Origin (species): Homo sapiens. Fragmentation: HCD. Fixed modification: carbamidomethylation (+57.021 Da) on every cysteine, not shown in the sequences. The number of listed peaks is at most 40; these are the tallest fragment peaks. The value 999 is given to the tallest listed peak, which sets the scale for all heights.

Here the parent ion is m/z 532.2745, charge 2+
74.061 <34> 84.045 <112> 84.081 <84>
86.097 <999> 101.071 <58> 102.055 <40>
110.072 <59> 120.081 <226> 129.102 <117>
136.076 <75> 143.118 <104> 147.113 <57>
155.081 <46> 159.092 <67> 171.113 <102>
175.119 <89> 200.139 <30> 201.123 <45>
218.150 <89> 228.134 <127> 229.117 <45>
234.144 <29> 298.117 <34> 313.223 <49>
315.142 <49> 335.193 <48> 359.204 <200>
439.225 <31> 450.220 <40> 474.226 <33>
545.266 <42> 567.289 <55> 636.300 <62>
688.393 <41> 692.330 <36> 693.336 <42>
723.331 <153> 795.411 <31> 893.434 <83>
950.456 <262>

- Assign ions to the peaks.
  74.06 [T immonium] | 84.08 [K-NH3 immonium] | 86.10 [L/I immonium] | 129.10 [y1-H2O+] | 143.12 [a2+] | 147.11 [y1+] | 159.09 [W immonium] | 171.11 [b2+] | 200.14 [a3+] | 201.12 [internal-LS] | 228.13 [b3+] | 234.14 [y2+] | 335.19 [y3+] | 450.22 [y4+] | 636.30 [y5+] | 723.33 [y6+] | 893.43 [y8+] | 950.46 [y9+]

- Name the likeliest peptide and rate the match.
  IGGLSWDTSK, probability 99%

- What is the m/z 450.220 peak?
  The ion observed at m/z 450.220 is y4+. It represents the last 4 residues (DTSK), charge 1+.

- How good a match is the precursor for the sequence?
  Referenced to the computed m/z of 532.2746, the error is -0.1 ppm.

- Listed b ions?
  b2 and b3.

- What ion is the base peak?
  Ion L/I immonium is the peak at m/z 86.097: the immonium ion of leucine or isoleucine.